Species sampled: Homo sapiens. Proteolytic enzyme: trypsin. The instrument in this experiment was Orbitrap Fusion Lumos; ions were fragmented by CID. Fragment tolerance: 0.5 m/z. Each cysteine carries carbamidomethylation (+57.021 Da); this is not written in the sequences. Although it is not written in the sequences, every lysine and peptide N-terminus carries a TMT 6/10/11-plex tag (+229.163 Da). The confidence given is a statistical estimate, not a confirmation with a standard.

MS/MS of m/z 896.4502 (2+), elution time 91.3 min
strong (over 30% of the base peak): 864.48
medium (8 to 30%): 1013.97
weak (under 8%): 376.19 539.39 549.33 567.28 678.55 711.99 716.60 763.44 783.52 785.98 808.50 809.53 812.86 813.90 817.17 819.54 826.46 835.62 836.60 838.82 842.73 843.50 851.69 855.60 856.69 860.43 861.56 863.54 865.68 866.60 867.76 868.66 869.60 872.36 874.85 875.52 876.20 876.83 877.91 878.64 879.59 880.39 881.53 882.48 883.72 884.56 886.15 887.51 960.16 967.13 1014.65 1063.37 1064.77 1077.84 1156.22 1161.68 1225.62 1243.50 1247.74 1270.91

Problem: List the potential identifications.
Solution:
1. SSYPVM[Oxidation]GFEFQVR [0.99]

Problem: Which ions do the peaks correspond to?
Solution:
y7-H2O: 864.48
y7-H2O 13C: 865.68
prec-H2O²⁺: 887.51
b3: 567.28

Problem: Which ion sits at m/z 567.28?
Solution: m/z 567.28 is labelled b3, which refers to the first 3 residues (SSY), charge 1+.

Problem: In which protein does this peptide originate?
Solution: WD repeat and FYVE domain-containing protein 1 (WDFY1, Q8IWB7), residues 330 to 342.

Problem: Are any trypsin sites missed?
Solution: No, none.

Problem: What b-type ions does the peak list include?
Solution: b3.